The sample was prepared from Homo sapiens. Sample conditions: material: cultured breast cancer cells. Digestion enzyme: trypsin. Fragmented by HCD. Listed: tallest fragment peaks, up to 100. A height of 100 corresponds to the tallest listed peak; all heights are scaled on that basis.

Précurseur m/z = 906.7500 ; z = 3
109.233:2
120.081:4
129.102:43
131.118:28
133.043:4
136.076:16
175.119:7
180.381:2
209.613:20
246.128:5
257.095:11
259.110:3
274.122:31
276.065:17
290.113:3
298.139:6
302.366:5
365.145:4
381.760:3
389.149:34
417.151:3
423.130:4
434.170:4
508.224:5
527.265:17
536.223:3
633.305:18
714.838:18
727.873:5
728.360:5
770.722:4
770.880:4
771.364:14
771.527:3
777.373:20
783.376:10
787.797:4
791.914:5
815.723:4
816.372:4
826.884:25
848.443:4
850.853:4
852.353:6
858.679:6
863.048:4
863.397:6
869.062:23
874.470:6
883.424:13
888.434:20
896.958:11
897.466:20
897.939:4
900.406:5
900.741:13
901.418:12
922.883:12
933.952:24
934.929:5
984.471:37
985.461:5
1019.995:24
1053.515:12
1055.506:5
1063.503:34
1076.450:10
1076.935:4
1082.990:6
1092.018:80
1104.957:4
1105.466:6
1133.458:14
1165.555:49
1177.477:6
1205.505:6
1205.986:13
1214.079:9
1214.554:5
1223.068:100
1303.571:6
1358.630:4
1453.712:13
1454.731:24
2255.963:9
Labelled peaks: y1 +R 175.119, y8 1053.515, y8 2+ 527.265, y10 2+ +PD 633.305, y11 2+ +Y 714.838, y12 2+ +H 783.376, y13 2+ +S 826.884, y14 2+ +I 883.424, y15 2+ +T 933.952, y16 2+ +T 984.471, y17 2+ +A 1019.995, y18 2+ +S 1063.503, y19 2+ +G 1092.018, y20 2+ +F 1165.555, y20 3+ 777.373, y21 2+ +D 1223.068, y22 3+ +C(cam) 869.062, b2 +LC(cam) 274.122, b3 +D 389.149, b4 +F 536.223, b8 852.353, y21-NH3 2+ 1214.554, a2 246.128, a4 508.224, p-H2O 3+ 900.741, internal-C(cam)D 276.065, immonium F 120.081, immonium C(cam) 133.043, immonium Y 136.076
Candidate: LC(cam)DFGSATTISHYPDYSWSAQRR (very high)
Modified residues: carbamidomethylation on C2
Molecular formula: C119H172N34O38S
Precursor error: -0.4 ppm
Cleavages seen: 15 of 22
Protein's organism: Homo sapiens
Neutral mass: 2717.228 Da
Order not shown by the fragments: P14-D15, Y16-R22